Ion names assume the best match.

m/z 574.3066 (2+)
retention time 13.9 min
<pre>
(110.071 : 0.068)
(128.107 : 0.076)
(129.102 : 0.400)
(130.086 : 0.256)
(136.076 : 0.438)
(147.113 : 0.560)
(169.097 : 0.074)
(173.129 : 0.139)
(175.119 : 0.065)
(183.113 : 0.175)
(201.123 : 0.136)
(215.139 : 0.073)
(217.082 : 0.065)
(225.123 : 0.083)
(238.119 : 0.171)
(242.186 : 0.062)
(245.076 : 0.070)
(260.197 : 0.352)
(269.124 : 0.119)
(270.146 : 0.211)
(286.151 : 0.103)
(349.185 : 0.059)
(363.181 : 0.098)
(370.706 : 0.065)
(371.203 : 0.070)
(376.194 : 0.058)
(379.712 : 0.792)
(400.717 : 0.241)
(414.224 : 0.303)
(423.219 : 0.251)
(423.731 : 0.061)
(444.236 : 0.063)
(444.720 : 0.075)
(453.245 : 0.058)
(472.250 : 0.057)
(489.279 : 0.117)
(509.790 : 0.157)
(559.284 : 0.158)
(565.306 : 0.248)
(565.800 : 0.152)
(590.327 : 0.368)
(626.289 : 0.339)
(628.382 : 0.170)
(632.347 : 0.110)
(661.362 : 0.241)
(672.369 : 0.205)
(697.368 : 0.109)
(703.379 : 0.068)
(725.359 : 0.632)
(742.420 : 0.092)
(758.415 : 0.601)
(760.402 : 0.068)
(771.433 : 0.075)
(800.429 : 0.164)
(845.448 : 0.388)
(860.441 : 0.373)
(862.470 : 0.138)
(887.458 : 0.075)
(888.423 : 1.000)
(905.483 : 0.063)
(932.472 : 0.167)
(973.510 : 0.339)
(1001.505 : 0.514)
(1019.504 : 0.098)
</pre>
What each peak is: b7 (888.423), b6 (725.359), y1 (147.113), b8 (1001.505), imm. Y (136.076), y1-H2O (129.102), y7-NH3 (845.448), y2 (260.197), a8 (973.510), b5 (626.289), y1-NH3 (130.086), precursor-H2O++ (565.306), y8++ (509.790), precursor-NH3++ (565.800), y7 (862.470), b2-NH3 (269.124), a6 (697.368), b2 (286.151), b6++ (363.181), y2-H2O (242.186)
Likeliest peptide: ERPNEVYLK
Est. probability: 98%
Mods: none
Monoisotopic mass: 1146.6033 Da
Error: -4.1 ppm
Share of listed intensity explained: 49%
From protein: Long-chain-fatty-acid--CoA ligase, putative (VC_2341, Q9KPM6)
Protein's organism: Vibrio cholerae

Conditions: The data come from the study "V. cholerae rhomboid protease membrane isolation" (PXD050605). The sample was taken from Vibrio cholerae O1 biovar El Tor str. N16961. Cells lysed by French Press, membranes pelleted by ultracentrifugation, SDS-PAGE gel cut into 10 bands, in-gel trypsin digestion, nanoLC-MS/MS on Orbitrap Fusion Lumos, data-dependent acquisition. The sample: strain: N16961; material: membrane fraction; fraction: gel band 10. The protein sample was treated with trypsin for digestion. Note that the instrument was Orbitrap Fusion Lumos.